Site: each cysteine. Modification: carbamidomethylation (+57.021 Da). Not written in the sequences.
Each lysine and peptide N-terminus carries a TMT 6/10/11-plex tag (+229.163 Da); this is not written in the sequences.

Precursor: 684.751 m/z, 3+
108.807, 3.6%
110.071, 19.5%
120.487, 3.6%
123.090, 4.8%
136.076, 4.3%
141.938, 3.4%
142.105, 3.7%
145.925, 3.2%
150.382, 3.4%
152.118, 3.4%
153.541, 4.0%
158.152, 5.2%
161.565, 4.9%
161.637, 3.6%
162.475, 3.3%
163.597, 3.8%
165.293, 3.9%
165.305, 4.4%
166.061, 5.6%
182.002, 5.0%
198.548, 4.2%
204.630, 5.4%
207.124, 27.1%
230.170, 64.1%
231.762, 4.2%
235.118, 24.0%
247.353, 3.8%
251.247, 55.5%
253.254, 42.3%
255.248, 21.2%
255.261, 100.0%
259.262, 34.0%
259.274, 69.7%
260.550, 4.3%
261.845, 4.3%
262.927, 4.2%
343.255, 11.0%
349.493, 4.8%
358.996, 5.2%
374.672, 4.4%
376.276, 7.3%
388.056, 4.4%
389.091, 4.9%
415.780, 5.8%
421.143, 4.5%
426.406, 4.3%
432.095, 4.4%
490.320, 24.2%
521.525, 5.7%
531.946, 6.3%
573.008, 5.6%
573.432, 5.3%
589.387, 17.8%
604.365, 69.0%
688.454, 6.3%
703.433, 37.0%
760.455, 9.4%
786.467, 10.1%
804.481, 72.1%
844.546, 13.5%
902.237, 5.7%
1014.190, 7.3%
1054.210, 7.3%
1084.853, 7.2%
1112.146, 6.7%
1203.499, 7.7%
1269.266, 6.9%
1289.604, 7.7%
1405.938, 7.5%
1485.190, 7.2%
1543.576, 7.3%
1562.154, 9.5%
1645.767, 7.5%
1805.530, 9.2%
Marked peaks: 804.481 -> b5; 604.365 -> b3; 230.170 -> cleaved tag; 703.433 -> b4; 490.320 -> b2; 110.071 -> imm(H); 589.387 -> y3; 844.546 -> y6; 343.255 -> b1; 786.467 -> b5-18; 376.276 -> y1; 688.454 -> y4
Top candidate: IFNVTPHAVGVVVNK
How sure: 0.99
Modifications: only the fixed ones; Bond coverage: 9 of 14; Source protein: Large ribosomal subunit protein eL21 (MGAL_10B025907, A0A8B6DM16); Residues: 64-78

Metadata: The sample under study is from Mytilus galloprovincialis. Hemolymph pools centrifuged into hemocytes and serum; urea/thiourea/CHAPS lysis, acetone precipitation, TCEP/IAA, trypsin digestion; TMT-10plex labelling (5 control, 5 infected), high-pH reversed-phase fractionation into 8 fractions; nanoLC-MS/MS on LTQ-Orbitrap Elite. The sample: run type: fraction series; material: hemocytes; tmt mix: 5 control and 5 Vibrio splendidus infected pools; fraction: high pH fraction 8. The proteins had been digested by trypsin. Acquired on LTQ Orbitrap Elite.